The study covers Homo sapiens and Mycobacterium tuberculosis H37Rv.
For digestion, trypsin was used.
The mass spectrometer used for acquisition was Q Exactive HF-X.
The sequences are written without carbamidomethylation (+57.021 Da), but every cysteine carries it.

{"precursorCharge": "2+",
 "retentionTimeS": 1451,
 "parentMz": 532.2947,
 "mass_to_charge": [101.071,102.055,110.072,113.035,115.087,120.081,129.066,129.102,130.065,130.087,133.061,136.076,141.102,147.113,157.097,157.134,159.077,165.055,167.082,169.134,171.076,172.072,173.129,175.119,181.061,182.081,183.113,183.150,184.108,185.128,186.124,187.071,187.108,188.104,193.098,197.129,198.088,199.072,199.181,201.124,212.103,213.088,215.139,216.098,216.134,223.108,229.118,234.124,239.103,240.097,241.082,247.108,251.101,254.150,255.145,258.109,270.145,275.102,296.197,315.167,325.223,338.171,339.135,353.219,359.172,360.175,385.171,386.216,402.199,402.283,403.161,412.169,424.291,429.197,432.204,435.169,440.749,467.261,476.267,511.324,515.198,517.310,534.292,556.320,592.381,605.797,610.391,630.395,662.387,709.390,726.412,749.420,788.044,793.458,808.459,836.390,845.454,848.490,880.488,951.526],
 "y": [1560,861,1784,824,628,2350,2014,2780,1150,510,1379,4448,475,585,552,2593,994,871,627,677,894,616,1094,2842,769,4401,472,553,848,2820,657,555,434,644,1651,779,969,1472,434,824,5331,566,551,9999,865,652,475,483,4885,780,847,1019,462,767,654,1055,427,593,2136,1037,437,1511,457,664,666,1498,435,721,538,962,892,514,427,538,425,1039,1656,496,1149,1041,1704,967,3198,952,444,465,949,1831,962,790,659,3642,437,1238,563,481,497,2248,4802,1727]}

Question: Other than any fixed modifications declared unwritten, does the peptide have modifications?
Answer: None.

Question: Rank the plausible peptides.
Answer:
1) TNVSKPVVGY (confidence 99%)

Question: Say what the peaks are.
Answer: 136.08: imm. Y, 182.08: y1, 188.10: a2, 198.09: b2-H2O, 199.07: b2-NH3, 216.10: b2, 239.10: y2, 296.20: PVV internal, 315.17: b3, 325.22: KPV internal, 338.17: y3, 353.22: PVVG internal, 385.17: b4-NH3, 402.20: b4, 424.29: KPVV internal, 534.29: y5, 662.39: y6, 709.39: b7-NH3, 726.41: b7, 749.42: y7, 808.46: b8-NH3, 848.49: y8

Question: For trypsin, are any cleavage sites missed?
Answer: No missed cleavages.